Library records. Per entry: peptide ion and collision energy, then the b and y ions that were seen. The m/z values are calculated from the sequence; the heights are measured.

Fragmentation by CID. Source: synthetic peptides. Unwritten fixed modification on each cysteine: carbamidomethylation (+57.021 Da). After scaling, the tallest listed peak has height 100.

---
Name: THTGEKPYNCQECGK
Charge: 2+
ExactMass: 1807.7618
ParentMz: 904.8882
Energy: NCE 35
mz_array: [340.162, 364.165, 493.208, 526.226, 621.266, 642.279, 654.321, 658.788, 706.800, 723.309, 735.311, 781.297, 785.835, 803.325, 831.835, 854.364, 895.340, 914.437, 1028.480, 1058.403, 1155.456, 1188.510, 1283.551, 1316.569, 1412.593, 1445.611, 1469.615, 1570.662, 1605.642]
intensity_array: [6, 14, 3, 15, 2, 4, 22, 2, 2, 3, 2, 11, 29, 9, 9, 9, 98, 3, 10, 4, 100, 2, 19, 13, 1, 14, 14, 8, 2]
annotation: ["b3", "y3", "y4", "b5", "y5", "y10 2+", "b6", "b11 2+", "y11 2+", "b12 2+", "y12 2+", "y6", "y13 2+", "b13 2+", "b14 2+", "y14 2+", "y7", "b8", "b9", "y8", "y9", "b10", "y10", "b11", "y11", "b12", "y12", "y13", "b13"]

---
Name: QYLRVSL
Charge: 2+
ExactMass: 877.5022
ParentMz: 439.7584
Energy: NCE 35
mz_array: [132.102, 219.134, 281.161, 292.129, 294.197, 318.202, 330.695, 374.211, 375.729, 405.213, 474.303, 561.314, 587.388, 660.383, 747.415, 750.451]
intensity_array: [35, 100, 2, 22, 3, 35, 6, 52, 8, 10, 79, 6, 60, 36, 30, 8]
annotation: ["y1", "y2", "b4 2+", "b2", "y5 2+", "y3", "b5 2+", "b6 2+", "y6 2+", "b3", "y4", "b4", "y5", "b5", "b6", "y6"]

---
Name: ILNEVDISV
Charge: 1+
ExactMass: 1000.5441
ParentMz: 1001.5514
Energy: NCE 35
mz_array: [470.261, 532.298, 569.329, 684.356, 775.383, 797.440, 884.472]
intensity_array: [6, 1, 14, 43, 2, 100, 39]
annotation: ["b4", "y5", "b5", "b6", "y7", "b7", "b8"]

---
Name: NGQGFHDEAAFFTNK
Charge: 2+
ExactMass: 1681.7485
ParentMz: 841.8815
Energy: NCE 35
mz_array: [261.156, 300.130, 357.152, 362.203, 378.657, 443.178, 464.232, 478.696, 504.220, 509.272, 587.749, 590.275, 641.279, 656.340, 661.283, 663.809, 692.320, 711.807, 727.377, 756.306, 768.829, 784.860, 798.414, 885.349, 927.457, 956.386, 1027.423, 1042.484, 1174.491, 1179.543, 1321.560, 1326.611, 1383.633, 1422.607, 1536.650]
intensity_array: [9, 3, 6, 32, 6, 3, 6, 6, 6, 62, 12, 12, 38, 50, 9, 12, 50, 24, 47, 50, 21, 38, 56, 21, 38, 32, 68, 71, 79, 100, 53, 21, 47, 18, 12]
annotation: ["y2", "b3", "b4", "y3", "b7 2+", "b8 2+", "y8 2+", "b9 2+", "b5", "y4", "b11 2+", "y10 2+", "b6", "y5", "b12 2+", "y11 2+", "y12 2+", "b13 2+", "y6", "b7", "b14 2+", "y14 2+", "y7", "b8", "y8", "b9", "b10", "y9", "b11", "y10", "b12", "y11", "y12", "b13", "b14"]